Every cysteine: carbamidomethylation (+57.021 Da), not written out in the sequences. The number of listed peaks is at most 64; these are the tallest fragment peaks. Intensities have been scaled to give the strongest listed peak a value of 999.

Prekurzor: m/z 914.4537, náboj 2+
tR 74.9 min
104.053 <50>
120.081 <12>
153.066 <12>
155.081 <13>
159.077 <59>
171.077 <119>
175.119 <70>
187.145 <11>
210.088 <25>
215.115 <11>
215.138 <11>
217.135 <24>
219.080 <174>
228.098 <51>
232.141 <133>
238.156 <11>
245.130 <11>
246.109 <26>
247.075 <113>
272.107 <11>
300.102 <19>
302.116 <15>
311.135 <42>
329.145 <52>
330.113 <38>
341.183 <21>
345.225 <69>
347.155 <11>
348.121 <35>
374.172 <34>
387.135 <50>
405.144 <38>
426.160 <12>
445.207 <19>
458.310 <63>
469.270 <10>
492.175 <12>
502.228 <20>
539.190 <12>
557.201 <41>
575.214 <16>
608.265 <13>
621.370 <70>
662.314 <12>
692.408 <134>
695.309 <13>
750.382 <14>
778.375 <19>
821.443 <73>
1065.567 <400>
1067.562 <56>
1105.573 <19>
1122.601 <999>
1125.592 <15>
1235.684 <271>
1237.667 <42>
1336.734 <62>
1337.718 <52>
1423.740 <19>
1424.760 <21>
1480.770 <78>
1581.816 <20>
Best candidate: DMTGSTLGPFEAYLIGR
Confidence in the match: 0.99
Modified residues: none | Chemical formula: C81H126N20O26S | Intensity explained: 83% | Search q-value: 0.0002 | Neutral mass: 1826.893 Da | Order taken from the database: D1-M2, P9-F10
Fragment ions:
immonium M 104.053
immonium F 120.081
internal GP 155.081
internal TG 159.077
y1 175.119
internal TL-CO 187.145
y2-NH3 215.115
internal TL 215.138
internal PF-CO 217.135
a2 219.080
internal TGS-H2O 228.098
y2 232.141
internal PF 245.130
internal TGS 246.109
b2 247.075
b3-H2O 330.113
y3 345.225
internal TGST 347.155
b3 348.121
internal PFE 374.172
b4-H2O 387.135
b4 405.144
internal PFEA 445.207
y4 458.310
b5 492.175
b6-H2O 575.214
y5 621.370
y6 692.408
y7 821.443
y9 1065.567
y10-NH3 1105.573
y10 1122.601
y11 1235.684
y12 1336.734
y13 1423.740
y14 1480.770
y15 1581.816

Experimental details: Proteins were cut into peptides with trypsin. The instrument was Q Exactive.